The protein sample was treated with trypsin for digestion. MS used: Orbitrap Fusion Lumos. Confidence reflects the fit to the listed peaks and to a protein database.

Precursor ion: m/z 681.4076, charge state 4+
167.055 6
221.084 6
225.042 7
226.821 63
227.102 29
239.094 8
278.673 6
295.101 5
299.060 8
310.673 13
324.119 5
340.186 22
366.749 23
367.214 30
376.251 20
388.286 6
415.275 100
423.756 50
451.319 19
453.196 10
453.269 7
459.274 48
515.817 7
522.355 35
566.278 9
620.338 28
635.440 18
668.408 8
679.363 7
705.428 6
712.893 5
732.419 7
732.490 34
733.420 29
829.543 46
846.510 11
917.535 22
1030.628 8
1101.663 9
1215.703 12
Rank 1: (+304.21)-APM(+15.99)ILALANPEPEILPPLAK(+304.21)
Confidence in the match: very high
PTMs: a TMTpro tag on the N-terminus, oxidation on M3 and a TMTpro tag on K20
Formula: C114[13C]14H214N24[15N]4O33S
Calculated mass: 2721.6000 Da
Cleavages seen: 13 of 19
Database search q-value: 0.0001
Neutral mass: 2721.601 Da
Annotated peaks: 227.10 PE internal, 340.19 PEI internal, 366.75 y4^2+, 376.25 b1, 415.28 y5^2+, 451.32 y1, 453.20 PEPE internal, 453.27 PEIL internal, 522.36 y2, 566.28 PEPEI internal, 620.34 b3, 635.44 y3, 679.36 PEPEIL internal, 705.43 a4, 732.49 y4, 733.42 b4, 829.54 y5, 846.51 b5, 917.54 b6, 1030.63 b7, 1101.66 b8, 1215.70 b9